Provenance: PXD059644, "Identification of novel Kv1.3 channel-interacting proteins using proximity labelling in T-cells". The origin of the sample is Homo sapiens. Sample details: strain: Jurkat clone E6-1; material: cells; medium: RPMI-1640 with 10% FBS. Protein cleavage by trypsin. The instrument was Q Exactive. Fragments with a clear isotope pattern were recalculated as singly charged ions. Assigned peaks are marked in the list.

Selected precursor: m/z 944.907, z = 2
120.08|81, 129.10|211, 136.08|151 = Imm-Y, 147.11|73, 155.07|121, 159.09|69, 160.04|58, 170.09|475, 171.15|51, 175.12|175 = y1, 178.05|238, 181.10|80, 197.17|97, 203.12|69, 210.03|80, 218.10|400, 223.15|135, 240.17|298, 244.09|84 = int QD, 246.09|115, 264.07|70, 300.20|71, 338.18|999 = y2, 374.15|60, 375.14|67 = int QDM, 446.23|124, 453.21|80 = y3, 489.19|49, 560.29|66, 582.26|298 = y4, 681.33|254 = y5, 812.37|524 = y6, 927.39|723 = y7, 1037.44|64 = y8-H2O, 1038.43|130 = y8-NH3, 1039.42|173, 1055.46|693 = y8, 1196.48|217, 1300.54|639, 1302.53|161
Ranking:
  DSELKNM(ox)QDMVEDYR - confident
Elemental formula: C76H121N21O31S2
Calculated monoisotopic mass: 1887.7979 Da
Intensity explained: 50%
Backbone bonds with an ion: 8 of 14
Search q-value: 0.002
Protein: Keratin, type II cytoskeletal 1 (KRT1, P04264)
Taxon: Homo sapiens
Measured neutral mass: 1887.799 Da